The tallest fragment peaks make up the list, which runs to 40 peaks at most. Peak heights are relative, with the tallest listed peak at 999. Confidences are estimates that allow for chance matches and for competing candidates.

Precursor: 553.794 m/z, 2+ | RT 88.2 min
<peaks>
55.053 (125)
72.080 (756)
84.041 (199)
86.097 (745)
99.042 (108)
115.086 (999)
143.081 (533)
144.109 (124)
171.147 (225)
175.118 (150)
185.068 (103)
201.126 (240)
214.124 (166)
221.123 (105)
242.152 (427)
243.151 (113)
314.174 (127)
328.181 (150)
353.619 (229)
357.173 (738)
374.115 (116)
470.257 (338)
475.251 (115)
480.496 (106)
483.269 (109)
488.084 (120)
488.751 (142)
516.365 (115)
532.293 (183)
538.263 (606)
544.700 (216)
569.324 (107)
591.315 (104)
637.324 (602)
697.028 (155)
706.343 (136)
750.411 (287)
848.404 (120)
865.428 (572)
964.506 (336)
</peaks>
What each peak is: 175.118 (y1 +R), 538.263 (y4 +DTF), 637.324 (y5 +V), 750.411 (y6 +I), 865.428 (y7 +D), 964.506 (y8 +V), 143.081 (b1 +(+43.01)-V), 242.152 (b2 +V), 357.173 (b3 +D), 470.257 (b4 +I), 569.324 (b5 +V), 848.404 (y7-NH3), 115.086 (a1), 72.080 (immonium V), 86.097 (immonium L/I)
Peptide matches: {"(+43.01)-VVDIVDTFR": 0.85}
PTMs: carbamylation on the N-terminus
Theoretical neutral mass: 1105.5768 Da
Cleavages seen: 6 of 8
Order not fixed by the main ion series: D6-F8

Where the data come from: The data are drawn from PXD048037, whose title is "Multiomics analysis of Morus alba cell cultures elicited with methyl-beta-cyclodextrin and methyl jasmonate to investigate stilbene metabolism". Species of origin: Morus alba. Conditions of this sample: material: suspension culture cells; extract: total protein, phenol extraction, tryptic digest. Digest: trypsin. Acquisition: CID on 6550 iFunnel Q-TOF LC/MS.